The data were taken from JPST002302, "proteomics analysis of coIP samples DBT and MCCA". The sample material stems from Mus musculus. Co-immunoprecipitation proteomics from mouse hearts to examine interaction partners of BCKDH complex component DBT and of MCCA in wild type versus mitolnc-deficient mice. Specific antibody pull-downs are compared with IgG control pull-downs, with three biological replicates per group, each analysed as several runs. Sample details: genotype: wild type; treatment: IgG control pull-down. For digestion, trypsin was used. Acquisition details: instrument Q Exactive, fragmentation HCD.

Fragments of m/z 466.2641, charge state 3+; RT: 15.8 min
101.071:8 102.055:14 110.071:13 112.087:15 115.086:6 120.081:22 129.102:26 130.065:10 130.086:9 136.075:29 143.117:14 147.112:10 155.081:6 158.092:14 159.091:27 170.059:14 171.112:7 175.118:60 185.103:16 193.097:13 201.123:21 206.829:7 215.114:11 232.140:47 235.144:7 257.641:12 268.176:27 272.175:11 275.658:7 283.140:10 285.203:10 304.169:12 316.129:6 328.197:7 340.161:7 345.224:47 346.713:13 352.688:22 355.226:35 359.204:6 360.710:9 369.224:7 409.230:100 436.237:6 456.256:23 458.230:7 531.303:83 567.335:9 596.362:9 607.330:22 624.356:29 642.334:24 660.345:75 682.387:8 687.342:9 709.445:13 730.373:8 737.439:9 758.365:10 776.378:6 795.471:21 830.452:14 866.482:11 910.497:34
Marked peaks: {"Imm-Q": 101.071, "Imm-E": 102.055, "Imm-R-NH3": 112.087, "int GL-CO": 143.117, "int PG": 155.081, "y1-NH3": 158.092, "Imm-W": 159.091, "int GL": 171.112, "y1": 175.118, "y2-NH3": 215.114, "y2": 232.140, "y4-NH3²⁺": 257.641, "b2-NH3": 268.176, "b5-NH3²⁺": 275.658, "int PGQ": 283.140, "b2": 285.203, "b6-NH3²⁺": 304.169, "int EW": 316.129, "y3-NH3": 328.197, "int PGQG": 340.161, "y3": 345.224, "b7-NH3²⁺": 360.710, "b7²⁺": 369.224, "y4": 531.303, "b5": 567.335, "a6": 596.362, "b6-NH3": 607.330, "b6": 624.356, "y5-H2O": 642.334, "y5": 660.345, "a7": 709.445, "b7": 737.439, "y7": 830.452, "b8": 866.482}
Top hit: KRPGQGLEWIGR
Chance of being right: 99%
Chemical formula: C62H101N21O16 | Precursor mass error: -2.2 ppm | Bonds covered: 8 of 11 | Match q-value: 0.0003 | Source protein: Immunoglobulin heavy variable V1-11 (Ighv1-11, A0A0A6YWI9) | Location: 58-69 | Species: Mus musculus | Neutral mass: 1395.770 Da